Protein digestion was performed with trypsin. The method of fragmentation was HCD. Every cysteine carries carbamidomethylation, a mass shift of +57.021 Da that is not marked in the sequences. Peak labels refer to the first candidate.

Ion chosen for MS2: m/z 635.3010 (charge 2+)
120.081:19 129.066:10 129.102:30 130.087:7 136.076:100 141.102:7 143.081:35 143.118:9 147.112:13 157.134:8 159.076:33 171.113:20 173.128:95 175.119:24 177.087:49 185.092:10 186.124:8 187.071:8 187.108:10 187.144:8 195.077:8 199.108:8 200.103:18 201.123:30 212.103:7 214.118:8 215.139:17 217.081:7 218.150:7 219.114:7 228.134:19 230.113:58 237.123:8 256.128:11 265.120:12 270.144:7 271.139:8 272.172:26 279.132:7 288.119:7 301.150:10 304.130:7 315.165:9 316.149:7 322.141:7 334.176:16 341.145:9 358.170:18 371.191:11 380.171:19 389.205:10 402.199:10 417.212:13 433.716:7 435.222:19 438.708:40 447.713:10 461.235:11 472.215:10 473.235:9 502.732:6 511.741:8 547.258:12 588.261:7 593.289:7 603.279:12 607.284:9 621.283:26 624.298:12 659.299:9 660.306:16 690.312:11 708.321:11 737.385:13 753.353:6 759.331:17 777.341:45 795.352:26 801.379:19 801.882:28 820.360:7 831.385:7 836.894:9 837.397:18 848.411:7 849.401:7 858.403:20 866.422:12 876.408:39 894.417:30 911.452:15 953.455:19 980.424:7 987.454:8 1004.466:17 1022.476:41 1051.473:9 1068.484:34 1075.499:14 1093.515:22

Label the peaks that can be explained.
177.087 y2 | 171.113 b2 | 334.176 b3 | 435.222 b4 | 621.283 b6 | 708.321 b7 | 795.352 b8 | 894.417 b9 | 1022.476 b10 | 1093.515 b11 | 159.076 y2-H2O | 230.113 y3-H2O | 358.170 y4-H2O | 417.212 b4-H2O | 603.279 b6-H2O | 690.312 b7-H2O | 777.341 b8-H2O | 876.408 b9-H2O | 1004.466 b10-H2O | 1075.499 b11-H2O | 143.118 a2 | 593.289 a6 | 866.422 a9 | 271.139 internal-QAA | 288.119 internal-TGE | 304.130 internal-GYT-H2O | 315.165 internal-SVQ | 322.141 internal-GYT | 402.199 internal-SSVQ | 136.076 Y immonium

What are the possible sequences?
1) LGYTGESSVQAAS | very high

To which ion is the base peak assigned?
That peak, m/z 136.076, is Y immonium: the immonium ion of tyrosine.

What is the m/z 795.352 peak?
The signal at m/z 795.352 corresponds to b8, namely the first 8 residues (LGYTGESS), charge 1+.

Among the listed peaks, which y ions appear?
y2.